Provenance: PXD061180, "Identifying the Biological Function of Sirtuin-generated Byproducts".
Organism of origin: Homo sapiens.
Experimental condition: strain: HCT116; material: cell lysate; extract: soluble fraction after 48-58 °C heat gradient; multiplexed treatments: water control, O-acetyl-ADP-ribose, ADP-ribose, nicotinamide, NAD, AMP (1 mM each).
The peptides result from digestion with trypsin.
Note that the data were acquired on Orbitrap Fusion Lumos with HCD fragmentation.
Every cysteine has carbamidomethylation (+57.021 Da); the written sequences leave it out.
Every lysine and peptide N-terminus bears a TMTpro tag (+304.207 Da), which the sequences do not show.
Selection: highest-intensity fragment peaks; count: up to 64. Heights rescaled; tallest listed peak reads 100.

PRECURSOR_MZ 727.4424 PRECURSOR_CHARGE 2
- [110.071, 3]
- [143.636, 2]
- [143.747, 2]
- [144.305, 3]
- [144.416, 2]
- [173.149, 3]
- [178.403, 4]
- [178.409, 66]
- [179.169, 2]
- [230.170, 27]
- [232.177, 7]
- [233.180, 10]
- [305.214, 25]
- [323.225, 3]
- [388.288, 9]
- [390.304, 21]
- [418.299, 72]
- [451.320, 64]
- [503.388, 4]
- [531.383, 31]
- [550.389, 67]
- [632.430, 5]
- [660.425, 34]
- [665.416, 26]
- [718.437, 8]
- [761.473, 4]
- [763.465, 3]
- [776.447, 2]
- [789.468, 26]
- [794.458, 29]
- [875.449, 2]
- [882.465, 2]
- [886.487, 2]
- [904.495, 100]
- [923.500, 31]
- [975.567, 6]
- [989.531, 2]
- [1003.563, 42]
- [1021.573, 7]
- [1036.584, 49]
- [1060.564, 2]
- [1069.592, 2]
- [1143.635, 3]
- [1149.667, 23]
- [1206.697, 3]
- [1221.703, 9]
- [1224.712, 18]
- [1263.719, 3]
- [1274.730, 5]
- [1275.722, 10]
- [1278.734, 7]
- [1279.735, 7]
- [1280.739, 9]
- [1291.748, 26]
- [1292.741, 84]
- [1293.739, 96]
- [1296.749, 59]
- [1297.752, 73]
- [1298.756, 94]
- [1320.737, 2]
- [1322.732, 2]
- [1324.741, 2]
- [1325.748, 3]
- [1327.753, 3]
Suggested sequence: LLEEDVK, probability 0.99
Formula: C53[13C]14H114N10[15N]4O20 | Calculated mass: 1452.8685 Da | Intensity explained: 48% | Bond coverage: 6 of 6 | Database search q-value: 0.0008 | Neutral mass: 1452.870 Da
Peak assignments:
cleaved tag	305.214
a1	390.304
b1	418.299
y1	451.320
a2	503.388
b2	531.383
y2	550.389
a3	632.430
b3	660.425
y3	665.416
p-H2O^2	718.437
a4	761.473
y4-H2O	776.447
b4	789.468
y4	794.458
b5-H2O	886.487
b5	904.495
y5	923.500
a6	975.567
b6	1003.563
y6	1036.584